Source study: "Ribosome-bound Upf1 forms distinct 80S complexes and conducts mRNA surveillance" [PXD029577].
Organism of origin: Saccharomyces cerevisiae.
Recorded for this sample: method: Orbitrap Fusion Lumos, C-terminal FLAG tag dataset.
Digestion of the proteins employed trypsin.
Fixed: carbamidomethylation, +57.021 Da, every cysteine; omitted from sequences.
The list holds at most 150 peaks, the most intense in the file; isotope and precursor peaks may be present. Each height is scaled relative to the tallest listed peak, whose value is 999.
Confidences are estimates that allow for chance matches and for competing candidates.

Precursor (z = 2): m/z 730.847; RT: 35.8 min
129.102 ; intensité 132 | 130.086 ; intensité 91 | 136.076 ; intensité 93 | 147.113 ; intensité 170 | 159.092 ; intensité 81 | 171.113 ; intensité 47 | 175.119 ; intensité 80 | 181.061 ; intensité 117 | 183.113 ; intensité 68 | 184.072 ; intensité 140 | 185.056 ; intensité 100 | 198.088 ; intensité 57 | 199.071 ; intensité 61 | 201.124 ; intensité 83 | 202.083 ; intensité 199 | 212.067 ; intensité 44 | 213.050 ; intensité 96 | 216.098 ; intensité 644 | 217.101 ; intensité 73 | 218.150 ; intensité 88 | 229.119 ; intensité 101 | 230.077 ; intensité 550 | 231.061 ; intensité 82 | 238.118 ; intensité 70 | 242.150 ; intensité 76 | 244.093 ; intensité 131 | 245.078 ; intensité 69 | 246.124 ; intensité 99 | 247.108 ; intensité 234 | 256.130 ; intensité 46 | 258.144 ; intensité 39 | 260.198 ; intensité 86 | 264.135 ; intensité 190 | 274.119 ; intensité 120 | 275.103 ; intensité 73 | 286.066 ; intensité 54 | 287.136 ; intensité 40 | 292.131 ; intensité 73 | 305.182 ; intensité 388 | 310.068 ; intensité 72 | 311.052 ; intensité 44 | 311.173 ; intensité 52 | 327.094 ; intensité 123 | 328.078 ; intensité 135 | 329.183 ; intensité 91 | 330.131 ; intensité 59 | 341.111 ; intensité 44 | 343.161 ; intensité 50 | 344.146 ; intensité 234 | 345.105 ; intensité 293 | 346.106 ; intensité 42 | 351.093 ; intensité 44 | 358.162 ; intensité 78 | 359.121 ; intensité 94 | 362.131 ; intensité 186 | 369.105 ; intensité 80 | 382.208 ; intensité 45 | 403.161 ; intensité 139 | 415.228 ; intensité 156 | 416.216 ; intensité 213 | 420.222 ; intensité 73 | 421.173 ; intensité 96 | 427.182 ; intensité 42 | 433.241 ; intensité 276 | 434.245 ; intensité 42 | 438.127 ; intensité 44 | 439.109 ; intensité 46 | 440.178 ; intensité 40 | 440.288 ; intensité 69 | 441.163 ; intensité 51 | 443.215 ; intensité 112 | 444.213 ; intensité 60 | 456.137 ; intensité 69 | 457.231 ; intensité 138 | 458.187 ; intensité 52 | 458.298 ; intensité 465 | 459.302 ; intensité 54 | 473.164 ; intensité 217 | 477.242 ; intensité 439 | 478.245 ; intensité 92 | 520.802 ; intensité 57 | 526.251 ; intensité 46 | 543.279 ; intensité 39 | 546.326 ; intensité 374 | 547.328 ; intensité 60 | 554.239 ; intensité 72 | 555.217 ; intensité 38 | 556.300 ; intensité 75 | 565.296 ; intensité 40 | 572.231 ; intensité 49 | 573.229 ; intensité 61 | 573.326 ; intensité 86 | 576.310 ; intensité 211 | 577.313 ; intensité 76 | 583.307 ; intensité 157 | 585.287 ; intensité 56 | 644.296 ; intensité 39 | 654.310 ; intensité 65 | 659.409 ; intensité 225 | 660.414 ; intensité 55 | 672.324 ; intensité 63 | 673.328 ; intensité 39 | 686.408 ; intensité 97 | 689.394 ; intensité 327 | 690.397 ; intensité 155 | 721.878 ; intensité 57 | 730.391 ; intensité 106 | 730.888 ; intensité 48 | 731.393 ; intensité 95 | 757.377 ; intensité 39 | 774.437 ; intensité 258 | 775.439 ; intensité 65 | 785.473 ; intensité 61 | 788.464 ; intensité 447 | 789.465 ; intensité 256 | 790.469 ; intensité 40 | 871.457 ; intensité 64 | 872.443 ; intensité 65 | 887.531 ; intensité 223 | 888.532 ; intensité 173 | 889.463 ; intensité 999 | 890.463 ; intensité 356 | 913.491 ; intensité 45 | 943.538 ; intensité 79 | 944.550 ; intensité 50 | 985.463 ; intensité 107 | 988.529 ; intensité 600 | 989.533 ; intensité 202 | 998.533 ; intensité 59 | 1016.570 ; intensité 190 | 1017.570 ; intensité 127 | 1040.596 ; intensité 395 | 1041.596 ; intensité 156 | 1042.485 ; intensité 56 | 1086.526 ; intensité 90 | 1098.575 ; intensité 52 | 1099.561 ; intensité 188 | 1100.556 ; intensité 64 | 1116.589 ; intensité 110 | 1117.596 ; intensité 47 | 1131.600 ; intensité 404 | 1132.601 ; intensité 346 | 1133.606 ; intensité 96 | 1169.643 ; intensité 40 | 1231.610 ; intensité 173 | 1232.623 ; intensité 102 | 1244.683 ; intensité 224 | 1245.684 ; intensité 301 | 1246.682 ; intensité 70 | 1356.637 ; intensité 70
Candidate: NDDQVDDILQSAK
Confidence: confident, 99%
Alternative assignments: none
Monoisotopic mass: 1459.6791 Da
Intensity explained: 42%
Backbone bonds with an ion: 11 of 12
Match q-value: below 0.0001
Source protein: 18S rRNA (guanine(1575)-N(7))-methyltransferase (BUD23, P25627)
Measured neutral mass: 1459.679 Da
Stretches of unproven order: N1-D2
Peak assignments: 889.46 is y8, 988.53 is y9, 230.08 is b2, 305.18 is y3, 546.33 is y5, 890.46 is y8+i, 345.11 is b3, 433.24 is y4, 774.44 is y7, 344.15 is int. DDI, 659.41 is y6, 473.16 is b4, 416.22 is y4-NH3, 989.53 is y9+i, 202.08 is a2, 1099.56 is y10-NH3, 1231.61 is y11, 147.11 is y1, 415.23 is y4-H2O, 457.23 is int. DDIL, 328.08 is b3-NH3, 129.10 is y1-H2O, 327.09 is b3-H2O, 443.22 is int. VDDI, 1116.59 is y10, 1232.62 is y11+i, 213.05 is b2-NH3, 359.12 is int. DDQ, 130.09 is y1-NH3, 329.18 is int. LQS, 218.15 is y2, 201.12 is y2-NH3, 456.14 is b4-NH3, 872.44 is y8-NH3, 775.44 is y7+i, 871.46 is y8-H2O, 1100.56 is y10-NH3+i, 547.33 is y5+i, 330.13 is int. VDD, 660.41 is y6+i, 1098.58 is y10-H2O, 311.17 is int. LQS-H2O, 458.19 is int. DDQV, 343.16 is int. DQV, 572.23 is b5, 1117.60 is y10+i, 212.07 is b2-H2O, 346.11 is b3+i, 434.25 is y4+i, 287.14 is int. QSA
Probably mixed in: QYEPGTVLDPTLK/2 at m/z 730.89, with 260.20 is y2, 292.13 is b2, 421.17 is b3, 458.30 is y4, 573.33 is y5, 686.41 is y6, 785.47 is y7, 1040.60 is y10, 1169.64 is y11